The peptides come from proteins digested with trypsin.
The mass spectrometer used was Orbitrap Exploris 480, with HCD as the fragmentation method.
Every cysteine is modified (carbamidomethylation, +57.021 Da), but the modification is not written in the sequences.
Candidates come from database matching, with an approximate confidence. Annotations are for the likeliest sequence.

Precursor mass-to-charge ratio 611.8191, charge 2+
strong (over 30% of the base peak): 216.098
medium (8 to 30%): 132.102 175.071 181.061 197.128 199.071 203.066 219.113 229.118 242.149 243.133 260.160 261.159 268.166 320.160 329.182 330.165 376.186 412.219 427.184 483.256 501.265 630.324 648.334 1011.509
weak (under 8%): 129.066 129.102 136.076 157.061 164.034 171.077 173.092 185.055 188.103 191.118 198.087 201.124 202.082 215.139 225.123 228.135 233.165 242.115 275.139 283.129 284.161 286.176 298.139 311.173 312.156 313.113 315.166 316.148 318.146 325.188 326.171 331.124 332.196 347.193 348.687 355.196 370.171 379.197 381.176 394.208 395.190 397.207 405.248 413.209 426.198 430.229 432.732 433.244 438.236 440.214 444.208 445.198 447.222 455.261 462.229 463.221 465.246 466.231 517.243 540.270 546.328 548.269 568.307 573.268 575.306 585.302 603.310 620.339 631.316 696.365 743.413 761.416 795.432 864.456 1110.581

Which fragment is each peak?
132.102 = y1, 173.092 = int. TA, 175.071 = int. DS-28, 185.055 = int. DS-18, 188.103 = a2, 191.118 = int. AF-28, 197.128 = int. LT-18, 198.087 = b2-18, 199.071 = b2-17, 201.124 = int. LD-28, 203.066 = int. DS, 215.139 = int. LT, 216.098 = b2, 219.113 = int. AF, 229.118 = int. LD, 233.165 = int. FL-28, 242.149 = y2-18, 243.133 = y2-17, 260.160 = y2, 261.159 = int. FL, 268.166 = int. LTA-18, 286.176 = int. LTA, 298.139 = int. LDS-18, 311.173 = b3-18, 312.156 = b3-17, 313.113 = int. DSQ-18, 316.148 = int. LDS, 320.160 = int. TAF, 329.182 = b3, 330.165 = y3-17, 331.124 = int. DSQ, 332.196 = int. AFL, 347.193 = y3, 376.186 = int. FLD, 412.219 = b4-18, 430.229 = b4, 433.244 = int. LTAF, 444.208 = y4-18, 447.222 = int. AFLD, 463.221 = int. FLDS, 483.256 = b5-18, 501.265 = b5, 575.306 = y5, 603.310 = parent-17^2, 620.339 = a6, 630.324 = b6-18, 648.334 = b6, 743.413 = b7-18, 761.416 = b7

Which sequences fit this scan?
1. SQLTAFLDSQL: confident, 99%

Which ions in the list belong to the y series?
y1, y2, y3 and y5.

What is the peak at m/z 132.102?
The identity of the m/z 132.102 peak is y1: the last residue (L), charge 1+.